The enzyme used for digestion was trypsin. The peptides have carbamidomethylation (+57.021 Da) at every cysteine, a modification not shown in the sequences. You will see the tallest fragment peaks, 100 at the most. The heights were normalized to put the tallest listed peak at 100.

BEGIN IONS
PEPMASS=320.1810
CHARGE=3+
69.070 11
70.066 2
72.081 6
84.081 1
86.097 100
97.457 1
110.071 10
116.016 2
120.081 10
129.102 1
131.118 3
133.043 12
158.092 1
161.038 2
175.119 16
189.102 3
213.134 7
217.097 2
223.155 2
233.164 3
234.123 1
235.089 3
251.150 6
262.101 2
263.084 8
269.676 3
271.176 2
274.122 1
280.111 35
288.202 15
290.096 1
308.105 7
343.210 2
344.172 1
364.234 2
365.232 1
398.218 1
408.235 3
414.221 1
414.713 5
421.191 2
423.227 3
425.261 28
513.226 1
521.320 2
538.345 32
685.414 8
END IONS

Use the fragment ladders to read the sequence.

Neutral precursor mass: 957.521 Da, from m/z 320.1810 at charge 3+.

Reading from the C-terminal end, the y series starts at water plus a proton (19.018):
y1 175.119: +156.101 = R
y2 288.202: +113.083 = L/I
y3 425.261: +137.059 = H
y4 538.345: +113.084 = L/I
y5 685.414: +147.069 = F
Step from the final y ion to the whole peptide (MH+): 273.11 = a gap that fits C(+57.02) + L/I, or S + W (order open)

b series, read from the N-terminus, beginning at a proton (1.007):
b2 274.122: +273.115 = a gap that fits C(+57.02) + L/I, or S + W (order open)
b3 421.191: +147.069 = F

Combined: <gap 273.115>FLHLR. These steps give only the mass of each gap. L = Leu or Ile.

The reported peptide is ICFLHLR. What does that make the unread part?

IC[+57.0215] accounts for the 273.115 gap (calc. 273.115).
Total: 957.522 Da calculated, 957.521 Da from the precursor.

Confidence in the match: confident
Annotated peaks:
immonium L/I 86.10
immonium H 110.07
immonium F 120.08
immonium C(cam) 133.04
y1-NH3 158.09
y1 175.12
y3^2 213.13
int. LH-CO 223.16
int. LH 251.15
y4^2 269.68
y2-NH3 271.18
b2 274.12
int. CF-CO 280.11
y2 288.20
int. CF 308.11
y5^2 343.21
int. LHL 364.23
int. FLH 398.22
y3-NH3 408.24
y6-NH3^2 414.71
b3 421.19
y6^2 423.23
y3 425.26
y4-NH3 521.32
y4 538.35
y5 685.41